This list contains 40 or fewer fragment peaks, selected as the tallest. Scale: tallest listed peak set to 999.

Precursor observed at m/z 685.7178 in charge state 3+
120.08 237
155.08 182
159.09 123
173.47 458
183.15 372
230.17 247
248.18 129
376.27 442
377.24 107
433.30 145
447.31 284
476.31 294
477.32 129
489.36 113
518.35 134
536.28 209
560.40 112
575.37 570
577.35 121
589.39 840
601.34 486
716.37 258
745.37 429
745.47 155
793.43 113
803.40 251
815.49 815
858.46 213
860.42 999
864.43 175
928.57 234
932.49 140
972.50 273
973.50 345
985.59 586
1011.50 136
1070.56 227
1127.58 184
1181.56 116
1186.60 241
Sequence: (tmt)-FVLPELGPIGSN(deam)GLANAR
Estimated confidence: very high, 99%
Modified residues: a TMT 6/10/11-plex tag on the N-terminus and deamidation on N12; Molecular formula: C90[13C]4H152N23[15N]O27; Calculated mass: 2054.1363 Da; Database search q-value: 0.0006; Species: Chaetomium thermophilum; Precursor neutral mass: 2054.132 Da; Order taken from the database: P4-E5, G13-R18
Ion assignments: y6 (601.34), y7 +N(deam) (716.37), y8 +S (803.40), y9 +G (860.42), y10 +I (973.50), y11 +P (1070.56), y12 +G (1127.58), b1 +(tmt)-F (377.24), b2 +V (476.31), b3 +L (589.39), b5 +PE (815.49), b6 +L (928.57), b7 +G (985.59), internal-GP (155.08), imm F (120.08), intact tag (230.17)

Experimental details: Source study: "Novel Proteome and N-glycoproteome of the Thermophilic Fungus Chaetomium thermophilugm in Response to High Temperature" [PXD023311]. Sample origin: Thermochaetoides thermophila. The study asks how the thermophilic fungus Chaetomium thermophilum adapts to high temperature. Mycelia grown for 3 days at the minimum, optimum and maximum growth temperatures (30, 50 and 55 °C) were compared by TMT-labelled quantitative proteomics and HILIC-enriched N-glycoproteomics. Recorded for this sample: strain: CGMCC 3.17990; material: mycelium; medium: CCM medium; time: 3 days growth; temperature: 30, 50 and 55 °C mixed in one TMT set; fraction: 14. The protease here was trypsin. Fragmentation by HCD; spectra measured on Q Exactive Plus.